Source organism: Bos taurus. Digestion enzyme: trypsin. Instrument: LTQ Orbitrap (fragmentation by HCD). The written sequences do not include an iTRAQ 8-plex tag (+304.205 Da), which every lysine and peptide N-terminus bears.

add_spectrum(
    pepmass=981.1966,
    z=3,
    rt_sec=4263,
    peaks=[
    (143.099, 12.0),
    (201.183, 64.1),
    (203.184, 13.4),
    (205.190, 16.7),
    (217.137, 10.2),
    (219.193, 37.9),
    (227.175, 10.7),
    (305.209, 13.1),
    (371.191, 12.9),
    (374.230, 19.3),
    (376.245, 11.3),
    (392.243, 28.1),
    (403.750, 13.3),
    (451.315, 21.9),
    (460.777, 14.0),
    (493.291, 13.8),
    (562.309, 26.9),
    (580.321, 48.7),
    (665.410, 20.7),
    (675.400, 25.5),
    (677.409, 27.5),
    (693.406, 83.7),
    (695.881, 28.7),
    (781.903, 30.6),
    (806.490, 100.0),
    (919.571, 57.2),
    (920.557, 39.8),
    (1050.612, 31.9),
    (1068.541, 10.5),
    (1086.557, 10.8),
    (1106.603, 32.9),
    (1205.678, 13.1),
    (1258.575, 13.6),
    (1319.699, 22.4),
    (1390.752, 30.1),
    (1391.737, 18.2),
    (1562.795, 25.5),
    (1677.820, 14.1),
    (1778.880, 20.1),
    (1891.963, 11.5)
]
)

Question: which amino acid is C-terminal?
Lysine, symbol K.

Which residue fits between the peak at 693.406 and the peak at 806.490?
The separation is 113.084, consistent with leucine or isoleucine (L/I) at residue mass 113.084.

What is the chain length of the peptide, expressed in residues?
The peptide is 22 residues long.

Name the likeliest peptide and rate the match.
* STSIIIMLTDGDANVGESRPEK - confident, 99%

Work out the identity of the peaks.
int(II): 227.18
intact tag: 305.21
b1+: 392.24
y1+: 451.32
y5++: 460.78
b2+: 493.29
b3-H2O+: 562.31
b3+: 580.32
a4+: 665.41
b4-H2O+: 675.40
y3+: 677.41
b4+: 693.41
y10++: 695.88
y12++: 781.90
b5+: 806.49
b6+: 919.57
b7+: 1050.61
y17++: 1068.54
y7+: 1106.60
y8+: 1205.68
y9+: 1319.70
y10+: 1390.75
y12+: 1562.80
y13+: 1677.82
y14+: 1778.88
y15+: 1891.96

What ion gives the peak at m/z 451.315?
m/z 451.315 is labelled y1+, which refers to the last residue (K), charge 1+.